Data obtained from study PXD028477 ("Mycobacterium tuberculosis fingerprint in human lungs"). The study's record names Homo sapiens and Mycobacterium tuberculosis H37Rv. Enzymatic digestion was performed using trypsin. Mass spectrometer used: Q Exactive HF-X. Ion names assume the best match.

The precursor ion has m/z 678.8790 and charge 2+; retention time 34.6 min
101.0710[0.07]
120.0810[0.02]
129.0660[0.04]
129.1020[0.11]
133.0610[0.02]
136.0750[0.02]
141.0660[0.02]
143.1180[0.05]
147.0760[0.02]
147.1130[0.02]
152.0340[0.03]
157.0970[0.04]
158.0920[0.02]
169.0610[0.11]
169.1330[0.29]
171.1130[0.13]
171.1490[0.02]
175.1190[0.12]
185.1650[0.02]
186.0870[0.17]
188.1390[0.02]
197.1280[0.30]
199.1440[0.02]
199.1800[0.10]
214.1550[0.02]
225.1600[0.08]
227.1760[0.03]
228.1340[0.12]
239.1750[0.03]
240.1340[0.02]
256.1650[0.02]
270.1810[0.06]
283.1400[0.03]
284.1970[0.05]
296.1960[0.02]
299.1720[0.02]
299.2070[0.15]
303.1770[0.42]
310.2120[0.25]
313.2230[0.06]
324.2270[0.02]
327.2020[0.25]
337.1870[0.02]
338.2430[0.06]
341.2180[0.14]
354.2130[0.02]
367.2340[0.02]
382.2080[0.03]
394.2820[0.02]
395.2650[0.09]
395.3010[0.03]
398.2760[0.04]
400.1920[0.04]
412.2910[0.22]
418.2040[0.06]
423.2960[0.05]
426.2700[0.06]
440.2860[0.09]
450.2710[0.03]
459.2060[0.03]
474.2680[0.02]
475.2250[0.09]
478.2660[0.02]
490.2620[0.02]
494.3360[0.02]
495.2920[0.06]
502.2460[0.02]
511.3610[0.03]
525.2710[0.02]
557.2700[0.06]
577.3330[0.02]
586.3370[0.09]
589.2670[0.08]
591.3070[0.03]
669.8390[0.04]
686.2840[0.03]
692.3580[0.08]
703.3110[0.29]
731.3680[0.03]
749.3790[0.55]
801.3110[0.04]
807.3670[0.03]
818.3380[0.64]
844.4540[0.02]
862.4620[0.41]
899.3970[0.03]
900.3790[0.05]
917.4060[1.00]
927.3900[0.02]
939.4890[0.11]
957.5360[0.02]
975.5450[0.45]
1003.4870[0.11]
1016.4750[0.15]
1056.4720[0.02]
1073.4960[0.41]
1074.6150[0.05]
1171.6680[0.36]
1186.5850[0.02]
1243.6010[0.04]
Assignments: 175.12 y1 +R | 490.26 y4 +SVE | 591.31 y5 +T | 692.36 y6 +T | 749.38 y7 +G | 862.46 y8 +I | 975.55 y9 +L | 1074.62 y10 +V | 1171.67 y11 +P | 586.34 y11^2+ | 186.09 b2 +GQ | 283.14 b3 +P | 382.21 b4 +V | 495.29 b5 +L | 731.37 y7-H2O | 844.45 y8-H2O | 957.54 y9-H2O | 577.33 y11-H2O^2+ | 169.06 b2-NH3 | 478.27 b5-NH3 | 158.09 a2 | 354.21 a4 | 284.20 internal LIG | 310.21 internal PVL | 423.30 internal PVLI | 101.07 imm Q
Possible sequences:
#1 GQPVLIGTTSVER (prob. 99%)
Elemental formula: C58H101N17O20
Precursor mass error: +1.9 ppm
Share of listed intensity explained: 31%
Cleavages seen: 9 of 12
Protein match: Protein translocase subunit SecA 1 (secA1, P9WGP5)
Organism: Mycobacterium tuberculosis
Order not fixed by the main ion series: G1-Q2, S10-E12